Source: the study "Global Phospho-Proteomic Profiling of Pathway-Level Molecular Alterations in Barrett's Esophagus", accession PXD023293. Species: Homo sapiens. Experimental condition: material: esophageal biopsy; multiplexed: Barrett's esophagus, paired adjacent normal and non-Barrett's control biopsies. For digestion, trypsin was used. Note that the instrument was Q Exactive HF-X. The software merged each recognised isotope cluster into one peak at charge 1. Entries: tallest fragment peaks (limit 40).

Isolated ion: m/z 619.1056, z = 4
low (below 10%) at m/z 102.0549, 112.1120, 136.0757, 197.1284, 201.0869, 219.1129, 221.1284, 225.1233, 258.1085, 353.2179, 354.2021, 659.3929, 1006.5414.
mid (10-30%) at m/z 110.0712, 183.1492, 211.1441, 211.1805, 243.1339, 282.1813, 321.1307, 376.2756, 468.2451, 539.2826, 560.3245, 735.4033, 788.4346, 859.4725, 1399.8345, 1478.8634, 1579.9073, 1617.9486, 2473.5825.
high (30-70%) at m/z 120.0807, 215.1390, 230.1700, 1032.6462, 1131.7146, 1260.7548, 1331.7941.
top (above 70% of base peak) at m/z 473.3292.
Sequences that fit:
* ELPLAADALTFAEVSK(+229.16)DPK(+229.16), probability 99%
PTMs: a TMT 6/10/11-plex tag on K16 and a TMT 6/10/11-plex tag on K19; Precursor error: +2.1 ppm; Matched intensity: 74%; Cleavages seen: 9 of 18; Taxon: Homo sapiens; Neutral mass: 2472.393 Da
Peaks accounted for: 473.33 is y2, 120.08 is F immonium, 1331.79 is y8, 1032.65 is y5, 1131.71 is y6, 215.14 is a2, 1260.75 is y7, 230.17 is whole tag, 376.28 is y1, 183.15 is int(LP-28), 468.25 is int(PLAAD), 1478.86 is y9, 1579.91 is y10, 282.18 is int(PLA), 211.14 is int(LP), 560.32 is int(SK(+229.16)D), 243.13 is b2, 539.28 is int(PLAADA), 225.12 is b2-18, 659.39 is int(VSK(+229.16)D), 353.22 is int(PLAA), 258.11 is int(AAD), 219.11 is int(FA), 201.09 is int(AE), 102.05 is a1